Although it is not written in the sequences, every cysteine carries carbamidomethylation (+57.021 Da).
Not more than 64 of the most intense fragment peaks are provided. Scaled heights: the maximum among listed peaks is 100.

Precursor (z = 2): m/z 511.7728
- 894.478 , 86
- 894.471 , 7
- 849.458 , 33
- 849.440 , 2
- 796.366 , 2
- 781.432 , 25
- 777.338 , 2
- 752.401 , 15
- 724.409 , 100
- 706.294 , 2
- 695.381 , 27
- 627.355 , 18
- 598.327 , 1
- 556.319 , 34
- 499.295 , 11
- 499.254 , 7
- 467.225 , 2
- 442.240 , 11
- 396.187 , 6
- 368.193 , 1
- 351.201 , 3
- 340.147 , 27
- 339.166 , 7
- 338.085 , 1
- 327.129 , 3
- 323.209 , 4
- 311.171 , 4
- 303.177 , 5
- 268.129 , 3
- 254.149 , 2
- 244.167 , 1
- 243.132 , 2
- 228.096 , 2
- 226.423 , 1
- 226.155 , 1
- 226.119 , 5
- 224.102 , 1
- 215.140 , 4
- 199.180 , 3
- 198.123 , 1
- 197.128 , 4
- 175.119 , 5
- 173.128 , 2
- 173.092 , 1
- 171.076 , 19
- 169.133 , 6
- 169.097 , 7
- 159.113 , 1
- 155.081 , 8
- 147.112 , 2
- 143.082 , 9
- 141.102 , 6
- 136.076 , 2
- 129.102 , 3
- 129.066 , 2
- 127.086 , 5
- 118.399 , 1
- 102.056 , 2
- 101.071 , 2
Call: GAP[Oxidation]GPAGPVGAR
Conf.: 75%
Lower-ranked matches: anything else - 25%
Measured neutral mass: 1021.531 Da
Labelled peaks: {"175.12": "y1", "303.18": "y3", "499.30": "y5", "556.32": "y6", "627.36": "y7", "724.41": "y8", "781.43": "y9", "894.48": "y10", "129.07": "b2", "396.19": "b5", "467.23": "b6", "224.10": "b3-H2O", "101.07": "a2", "368.19": "a5", "127.09": "internal GP-CO", "141.10": "internal PA-CO", "143.08": "internal P[Oxidation]G-CO", "155.08": "internal GP", "169.10": "internal PA", "169.13": "internal PV-CO", "171.08": "internal P[Oxidation]G", "197.13": "internal PV", "226.12": "internal GPA", "254.15": "internal GPV", "268.13": "internal P[Oxidation]GP", "311.17": "internal GPVG", "339.17": "internal AP[Oxidation]GP"}

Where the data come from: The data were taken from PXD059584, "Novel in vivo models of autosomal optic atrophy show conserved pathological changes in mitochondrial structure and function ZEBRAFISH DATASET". Derived from Danio rerio. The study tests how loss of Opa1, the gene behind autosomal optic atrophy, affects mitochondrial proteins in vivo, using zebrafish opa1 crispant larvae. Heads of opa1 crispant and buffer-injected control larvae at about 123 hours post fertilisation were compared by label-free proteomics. Sample details: material: larval heads. Proteins were proteolysed with trypsin. The instrument was Q Exactive. Where isotope peaks gave a fragment's charge, it was converted to its singly charged m/z.